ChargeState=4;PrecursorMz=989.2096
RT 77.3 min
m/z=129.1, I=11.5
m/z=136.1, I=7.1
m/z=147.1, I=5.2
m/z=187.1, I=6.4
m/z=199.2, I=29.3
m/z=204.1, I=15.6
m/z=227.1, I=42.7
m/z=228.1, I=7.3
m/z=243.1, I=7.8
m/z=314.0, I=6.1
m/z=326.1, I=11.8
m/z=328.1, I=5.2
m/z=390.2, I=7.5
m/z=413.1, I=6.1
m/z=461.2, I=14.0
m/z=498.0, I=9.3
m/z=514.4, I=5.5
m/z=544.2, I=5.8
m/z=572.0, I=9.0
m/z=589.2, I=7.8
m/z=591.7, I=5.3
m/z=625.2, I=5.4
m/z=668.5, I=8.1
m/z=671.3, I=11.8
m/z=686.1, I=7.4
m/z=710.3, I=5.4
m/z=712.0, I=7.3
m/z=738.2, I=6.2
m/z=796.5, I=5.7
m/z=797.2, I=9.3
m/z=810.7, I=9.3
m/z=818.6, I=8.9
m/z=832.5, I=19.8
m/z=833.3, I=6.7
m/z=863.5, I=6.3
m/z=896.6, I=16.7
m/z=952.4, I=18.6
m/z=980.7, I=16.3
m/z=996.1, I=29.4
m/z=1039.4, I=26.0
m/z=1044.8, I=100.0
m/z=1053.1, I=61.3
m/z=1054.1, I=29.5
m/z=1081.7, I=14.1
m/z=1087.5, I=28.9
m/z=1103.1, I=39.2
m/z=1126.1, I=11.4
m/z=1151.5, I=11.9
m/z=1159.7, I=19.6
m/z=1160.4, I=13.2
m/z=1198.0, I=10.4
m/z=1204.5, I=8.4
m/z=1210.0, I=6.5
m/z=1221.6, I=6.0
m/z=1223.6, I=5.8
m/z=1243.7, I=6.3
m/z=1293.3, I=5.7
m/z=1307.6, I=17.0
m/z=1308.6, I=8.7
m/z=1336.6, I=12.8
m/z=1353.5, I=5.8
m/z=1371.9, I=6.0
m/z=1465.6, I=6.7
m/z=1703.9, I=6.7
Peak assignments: 147.1 (y1 +K), 204.1 (y2 +G), 390.2 (y4 +GE), 461.2 (y5 +A), 589.2 (y6 +Q), 668.5 (y12^2), 797.2 (y14^2 +EQ), 832.5 (y15^2 +A), 896.6 (y16^2 +Q), 996.1 (y18^2 +AQ), 1053.1 (y19^2 +N), 1159.7 (y21^2 +NV), 1223.6 (y22^2 +Q), 1044.8 (y28^3), 1087.5 (y29^3 +Q), 227.1 (b2 +LL), 326.1 (b3 +V), 413.1 (b4 +S), 544.2 (b5 +M), 129.1 (y1-18), 187.1 (y2-17), 199.2 (a2), 1204.5 (y32-18^3 or y32-17^3), 1336.6 (y24-17^2 or y24-18^2), 136.1 (imm Y)
Peptide: LLVSMC[+47.9847]QGNRDENQNVNAQQAEQDAQRLYQAGEGK, fairly confident, 85%; else something unlisted, doubtful, 15%
Modified residues: trioxidation on C6 | Molecular formula: C158H257N53O62S2 | Precursor error: +1.6 ppm | Explained intensity: 55% | Backbone bonds with an ion: 19 of 34 | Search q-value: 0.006 | Stretches of unproven order: G8-N13, N15-V16, A18-Q19, E22-Q23, D24-Y29, G32-E33

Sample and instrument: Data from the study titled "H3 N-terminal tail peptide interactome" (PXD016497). Taxonomy: Xenopus laevis. Experimental condition: material: egg extract; extract: biotinylated H3.3 N-terminal tail peptide pull-down, streptavidin beads. Digestion was done with trypsin. Acquired on Orbitrap Fusion with HCD. Fragment m/z values are accurate only to about 0.5.